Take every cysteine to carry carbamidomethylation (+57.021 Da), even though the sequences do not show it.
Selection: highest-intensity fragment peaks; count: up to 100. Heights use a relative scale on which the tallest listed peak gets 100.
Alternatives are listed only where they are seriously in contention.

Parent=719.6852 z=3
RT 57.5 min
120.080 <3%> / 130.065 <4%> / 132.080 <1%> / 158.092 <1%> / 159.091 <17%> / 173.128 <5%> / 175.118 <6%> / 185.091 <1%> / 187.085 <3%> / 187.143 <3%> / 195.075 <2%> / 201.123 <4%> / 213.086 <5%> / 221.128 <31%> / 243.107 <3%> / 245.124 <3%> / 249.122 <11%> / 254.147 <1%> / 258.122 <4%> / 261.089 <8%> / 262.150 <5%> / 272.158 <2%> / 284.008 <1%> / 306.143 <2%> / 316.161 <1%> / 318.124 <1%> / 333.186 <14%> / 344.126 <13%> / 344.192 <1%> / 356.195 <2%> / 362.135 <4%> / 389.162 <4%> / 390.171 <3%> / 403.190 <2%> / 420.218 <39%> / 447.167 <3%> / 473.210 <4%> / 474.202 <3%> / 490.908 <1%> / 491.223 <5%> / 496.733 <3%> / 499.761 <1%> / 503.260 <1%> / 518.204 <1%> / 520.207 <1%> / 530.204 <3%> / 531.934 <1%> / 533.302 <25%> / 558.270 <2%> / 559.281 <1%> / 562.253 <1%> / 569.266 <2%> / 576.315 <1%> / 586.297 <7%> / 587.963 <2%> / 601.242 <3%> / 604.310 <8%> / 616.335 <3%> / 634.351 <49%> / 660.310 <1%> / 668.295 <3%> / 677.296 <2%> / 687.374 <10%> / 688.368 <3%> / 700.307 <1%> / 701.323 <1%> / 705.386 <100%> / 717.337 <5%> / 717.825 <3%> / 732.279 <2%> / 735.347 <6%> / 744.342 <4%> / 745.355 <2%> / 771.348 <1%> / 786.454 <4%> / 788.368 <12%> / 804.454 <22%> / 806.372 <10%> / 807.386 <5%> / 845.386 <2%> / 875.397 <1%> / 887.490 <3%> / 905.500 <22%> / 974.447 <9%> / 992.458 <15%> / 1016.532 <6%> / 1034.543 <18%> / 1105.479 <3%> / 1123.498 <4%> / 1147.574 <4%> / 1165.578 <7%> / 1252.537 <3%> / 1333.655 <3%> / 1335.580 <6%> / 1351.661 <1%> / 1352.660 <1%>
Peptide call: TFGGQIMAWMETVATISASR [0.99]
Modified residues: none; Formula: C94H149N25O29S2; Monoisotopic mass: 2156.0394 Da; Matched intensity: 84%; Organism: Homo sapiens; Residues the ladder does not order: T1-F2, G4-Q5
Assignments:
120.080	imm(F)
158.092	y1-NH3
159.091	imm(W)
173.128	int TV-CO
175.118	y1
201.123	int TV
221.128	a2
243.107	int GGQ
245.124	y2-NH3
249.122	b2
254.147	int TVA-H2O
258.122	int AW
261.089	int ME
262.150	y2
272.158	int TVA
306.143	b3
316.161	y3-NH3
318.124	int WM
333.186	y3
344.126	int MET-H2O
344.192	y7-H2O^2
362.135	int MET
389.162	int MAW
403.190	y4-NH3
420.218	y4
447.167	int WME
473.210	b5-H2O
491.223	b5
518.204	int AWME
533.302	y5
576.315	a6
586.297	b6-H2O
604.310	b6
616.335	y6-H2O
634.351	y6
687.374	y7-H2O
705.386	y7
717.337	b7-H2O
735.347	b7
788.368	b8-H2O
804.454	y8
887.490	y9-H2O
905.500	y9
974.447	b9-H2O
992.458	b9
1016.532	y10-H2O
1034.543	y10
1123.498	b10
1147.574	y11-H2O
1165.578	y11
1252.537	b11
1333.655	y12-H2O
1335.580	b12-H2O
1351.661	y12
1352.660	y12+i

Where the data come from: Biological source: Homo sapiens. Peptide fragmentation: HCD.